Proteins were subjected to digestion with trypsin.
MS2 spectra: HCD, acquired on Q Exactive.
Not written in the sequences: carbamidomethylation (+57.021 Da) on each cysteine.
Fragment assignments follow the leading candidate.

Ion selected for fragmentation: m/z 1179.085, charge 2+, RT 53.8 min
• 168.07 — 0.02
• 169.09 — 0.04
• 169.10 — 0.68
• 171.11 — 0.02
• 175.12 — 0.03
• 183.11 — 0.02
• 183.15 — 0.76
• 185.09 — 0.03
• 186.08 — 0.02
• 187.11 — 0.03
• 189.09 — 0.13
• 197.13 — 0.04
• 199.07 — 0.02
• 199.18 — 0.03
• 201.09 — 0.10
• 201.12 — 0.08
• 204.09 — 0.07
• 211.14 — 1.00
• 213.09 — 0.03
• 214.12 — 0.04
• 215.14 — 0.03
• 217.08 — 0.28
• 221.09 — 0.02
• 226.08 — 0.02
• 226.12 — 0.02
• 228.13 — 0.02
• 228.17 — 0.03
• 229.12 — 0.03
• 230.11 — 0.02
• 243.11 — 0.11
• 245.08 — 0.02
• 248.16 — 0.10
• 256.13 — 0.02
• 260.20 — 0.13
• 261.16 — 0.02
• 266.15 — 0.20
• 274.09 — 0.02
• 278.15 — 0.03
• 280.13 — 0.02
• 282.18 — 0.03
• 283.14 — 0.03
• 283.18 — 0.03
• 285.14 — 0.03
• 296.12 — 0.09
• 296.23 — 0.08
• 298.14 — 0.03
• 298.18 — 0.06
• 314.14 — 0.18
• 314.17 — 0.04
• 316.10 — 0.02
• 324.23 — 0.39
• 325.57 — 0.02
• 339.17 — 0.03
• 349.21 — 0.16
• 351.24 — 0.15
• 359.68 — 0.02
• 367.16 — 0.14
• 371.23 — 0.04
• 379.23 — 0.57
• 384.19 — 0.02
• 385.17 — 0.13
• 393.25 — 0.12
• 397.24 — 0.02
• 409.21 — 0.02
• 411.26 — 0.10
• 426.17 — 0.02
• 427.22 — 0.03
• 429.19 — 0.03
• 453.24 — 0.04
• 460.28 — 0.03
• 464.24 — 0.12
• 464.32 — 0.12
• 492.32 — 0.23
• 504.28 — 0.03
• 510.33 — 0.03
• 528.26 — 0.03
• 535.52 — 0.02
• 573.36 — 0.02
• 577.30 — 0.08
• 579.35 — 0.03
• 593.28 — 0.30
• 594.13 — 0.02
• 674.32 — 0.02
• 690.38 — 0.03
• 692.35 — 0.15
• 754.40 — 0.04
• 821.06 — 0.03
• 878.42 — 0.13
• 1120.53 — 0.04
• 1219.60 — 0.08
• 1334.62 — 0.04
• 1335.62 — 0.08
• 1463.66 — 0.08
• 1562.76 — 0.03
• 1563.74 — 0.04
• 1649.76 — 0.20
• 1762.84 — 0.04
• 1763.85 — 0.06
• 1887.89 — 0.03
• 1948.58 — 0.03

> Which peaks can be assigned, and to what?
248.16: y2 +TK; 349.21: y3 +T; 464.24: y4 +D; 593.28: y5 +E; 692.35: y6 +V; 878.42: y7 +W; 1120.53: y9 +NQ; 1219.60: y10 +V; 1334.62: y11 +D; 1463.66: y12 +E; 1649.76: y14 +SV; 1762.84: y15 +I; 217.08: b2 +SE; 314.14: b3 +P; 385.17: b4 +A; 199.07: b2-H2O; 296.12: b3-H2O; 367.16: b4-H2O; 577.30: b6-H2O; 690.38: b7-H2O; 189.09: a2; 266.15: int(PAP); 280.13: int(EPA-H2O); 282.18: int(APL); 298.14: int(EPA); 324.23: int(PLI); 379.23: int(PAPL); 411.26: int(PLIS); 429.19: int(NQW); 492.32: int(PAPLI); 510.33: int(PLISV); 528.26: int(VNQW); 579.35: int(PAPLIS); 1763.85: y15 iso1

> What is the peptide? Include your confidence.
1. SEPAPLISVEDVNQWVEDTTK, probability 0.99

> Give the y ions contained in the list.
y2, y3, y4, y5, y6, y7, y9, y10, y11, y12, y14 and y15.

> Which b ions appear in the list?
b2, b3 and b4.